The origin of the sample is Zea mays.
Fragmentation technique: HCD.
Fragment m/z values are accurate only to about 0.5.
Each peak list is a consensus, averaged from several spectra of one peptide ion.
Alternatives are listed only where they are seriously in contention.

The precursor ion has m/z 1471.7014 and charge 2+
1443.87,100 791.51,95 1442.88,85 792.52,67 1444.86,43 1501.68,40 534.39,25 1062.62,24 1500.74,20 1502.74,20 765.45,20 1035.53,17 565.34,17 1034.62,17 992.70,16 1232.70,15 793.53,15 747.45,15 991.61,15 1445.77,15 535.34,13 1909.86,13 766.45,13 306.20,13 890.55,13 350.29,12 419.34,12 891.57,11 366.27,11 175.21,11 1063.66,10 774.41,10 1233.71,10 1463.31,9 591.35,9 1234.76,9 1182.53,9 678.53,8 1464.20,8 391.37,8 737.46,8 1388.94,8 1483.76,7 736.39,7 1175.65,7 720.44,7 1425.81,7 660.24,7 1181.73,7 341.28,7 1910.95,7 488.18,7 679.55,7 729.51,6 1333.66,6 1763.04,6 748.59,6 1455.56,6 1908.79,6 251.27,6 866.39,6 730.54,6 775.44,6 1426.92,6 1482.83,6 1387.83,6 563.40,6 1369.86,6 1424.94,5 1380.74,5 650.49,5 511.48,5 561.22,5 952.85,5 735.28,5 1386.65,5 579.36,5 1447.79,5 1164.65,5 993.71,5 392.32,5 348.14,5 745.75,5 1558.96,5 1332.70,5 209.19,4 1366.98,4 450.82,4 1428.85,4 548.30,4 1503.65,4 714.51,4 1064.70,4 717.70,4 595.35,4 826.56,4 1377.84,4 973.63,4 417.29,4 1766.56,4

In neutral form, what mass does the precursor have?
2941.388 Da, the result of (m/z minus 1.00728) times 2.

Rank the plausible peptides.
PAHLDGSSPGDFGFDPLGLATVPENFER (secure)

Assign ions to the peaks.
791.51 y6 | 1442.88 y13 | 534.39 b5 | 1062.62 y9 | 1500.74 b15 | 765.45 b8 | 565.34 y4 | 1034.62 b11 | 1232.70 y11 | 747.45 b8-18 | 991.61 y8 | 306.20 b3 | 890.55 y7 | 419.34 b4 | 175.21 y1 | 1063.66 y9 isotope | 774.41 y6-17 | 1233.71 y11 isotope | 591.35 b6 | 678.53 b7 | 391.37 a4 | 737.46 a8 | 1175.65 y10 | 1425.81 y13-17 | 1181.73 b12 | 748.59 b8-18 isotope | 775.44 y6-17 isotope | 1426.92 y13-17 isotope | 1482.83 b15-18 | 1387.83 y26^2 | 563.40 a6 | 1424.94 y13-18 | 650.49 a7 | 548.30 y4-17 | 973.63 y8-18

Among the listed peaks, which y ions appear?
y1, y4, y6, y7, y8, y9, y10, y11, y13 and y26.

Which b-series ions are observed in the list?
b3, b4, b5, b6, b7, b8, b11, b12 and b15.